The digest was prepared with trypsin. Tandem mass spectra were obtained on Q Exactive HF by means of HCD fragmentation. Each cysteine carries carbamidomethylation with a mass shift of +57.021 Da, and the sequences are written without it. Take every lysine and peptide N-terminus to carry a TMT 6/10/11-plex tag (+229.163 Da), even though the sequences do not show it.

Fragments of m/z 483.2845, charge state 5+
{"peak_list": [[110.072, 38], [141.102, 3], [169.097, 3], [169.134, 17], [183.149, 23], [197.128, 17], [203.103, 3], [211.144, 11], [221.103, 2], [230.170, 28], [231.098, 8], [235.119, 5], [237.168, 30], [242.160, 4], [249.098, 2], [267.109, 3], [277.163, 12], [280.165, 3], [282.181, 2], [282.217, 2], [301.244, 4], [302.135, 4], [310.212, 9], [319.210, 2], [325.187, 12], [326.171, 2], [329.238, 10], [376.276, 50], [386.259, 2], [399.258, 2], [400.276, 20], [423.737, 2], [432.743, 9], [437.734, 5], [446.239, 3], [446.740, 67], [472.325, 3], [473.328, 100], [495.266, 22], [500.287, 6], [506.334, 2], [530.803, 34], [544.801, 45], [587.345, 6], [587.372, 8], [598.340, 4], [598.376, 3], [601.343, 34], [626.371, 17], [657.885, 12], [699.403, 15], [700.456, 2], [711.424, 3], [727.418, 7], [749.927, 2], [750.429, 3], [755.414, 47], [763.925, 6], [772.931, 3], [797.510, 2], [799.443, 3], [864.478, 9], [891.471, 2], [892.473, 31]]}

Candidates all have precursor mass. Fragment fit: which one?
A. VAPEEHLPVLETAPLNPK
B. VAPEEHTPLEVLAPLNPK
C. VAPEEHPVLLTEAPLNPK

VAPEEHPVLLTEAPLNPK, option C. Series b and y, matched ions: 16 for A, 14 for B and 18 for C.

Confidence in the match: very strong
Fragment assignments: 376.276 y1 +K, 473.328 y2 +P, 237.168 y2++, 587.372 y3 +N, 700.456 y4 +L, 797.510 y5 +P, 399.258 y5++, 329.238 b1 +V, 400.276 b2 +A, 626.371 b4 +PE, 755.414 b5 +E, 892.473 b6 +H, 446.740 b6++, 495.266 b7++ +P, 544.801 b8++ +V, 601.343 b9++ +L, 657.885 b10++ +L, 772.931 b12++ +TE, 437.734 b6-H2O++, 699.403 b11-H2O++, 763.925 b12-H2O++, 799.443 b13-H2O++, 301.244 a1, 598.376 a4, 727.418 a5, 864.478 a6, 141.102 internal-AP-CO, 169.097 internal-AP, 169.134 internal-PV-CO, 183.149 internal-PL-CO, 197.128 internal-PV, 203.103 internal-TE-CO, 211.144 internal-PL, 231.098 internal-TE, 235.119 internal-HP, 249.098 internal-EH-H2O, 267.109 internal-EH, 282.181 internal-APL, 302.135 internal-TEA, 310.212 internal-PVL, 325.187 internal-PLN, 110.072 imm(H), 230.170 cleaved tag